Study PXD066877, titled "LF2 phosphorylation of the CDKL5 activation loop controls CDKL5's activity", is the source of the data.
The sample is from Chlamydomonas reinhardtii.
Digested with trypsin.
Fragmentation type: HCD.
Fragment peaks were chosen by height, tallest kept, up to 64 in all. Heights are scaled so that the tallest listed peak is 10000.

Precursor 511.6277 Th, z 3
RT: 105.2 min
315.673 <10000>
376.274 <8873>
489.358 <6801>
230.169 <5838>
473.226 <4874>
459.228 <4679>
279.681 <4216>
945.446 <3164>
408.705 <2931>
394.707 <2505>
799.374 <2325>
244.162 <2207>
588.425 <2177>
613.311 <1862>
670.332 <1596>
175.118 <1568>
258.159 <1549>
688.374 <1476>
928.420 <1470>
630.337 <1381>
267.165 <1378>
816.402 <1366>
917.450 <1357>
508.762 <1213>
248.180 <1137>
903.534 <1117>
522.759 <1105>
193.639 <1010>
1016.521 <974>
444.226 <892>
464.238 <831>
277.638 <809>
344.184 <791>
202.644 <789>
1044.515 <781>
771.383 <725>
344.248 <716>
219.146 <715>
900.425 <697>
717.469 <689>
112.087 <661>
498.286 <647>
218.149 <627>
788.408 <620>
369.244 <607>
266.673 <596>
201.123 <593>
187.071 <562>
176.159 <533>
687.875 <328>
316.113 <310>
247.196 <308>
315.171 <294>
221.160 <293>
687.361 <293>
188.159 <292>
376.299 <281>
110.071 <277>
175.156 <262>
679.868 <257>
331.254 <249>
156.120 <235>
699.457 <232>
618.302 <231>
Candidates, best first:
  (tmt)-REDGEEVIK(tmt) (confident, 99%)
Molecular formula: C60[13C]8H115N15[15N]2O22; Monoisotopic mass: 1531.8612 Da; Bonds covered: 8 of 8; Source protein: Uncharacterized protein (CHLRE_05g233050v5, A8JG73); Taxon: Chlamydomonas reinhardtii; Observed mass: 1531.861 Da
Fragment assignments: immonium R-NH3 112.087; int GE 187.071; b1++ 193.639; intact tag 230.169; b2++ 258.159; b3++ 315.673; int GEE 316.113; b4++ 344.184; y1 376.274; b5++ 408.705; b6++ 473.226; y2 489.358; b2-NH3 498.286; b7++ 522.759; y3 588.425; b3-NH3 613.311; b3 630.337; b4-NH3 670.332; b4 687.361; y4-H2O 699.457; y4 717.469; a5 788.408; b5-NH3 799.374; b5 816.402; y6 903.534; a6 917.450; b6-NH3 928.420; b6 945.446; a7 1016.521; b7 1044.515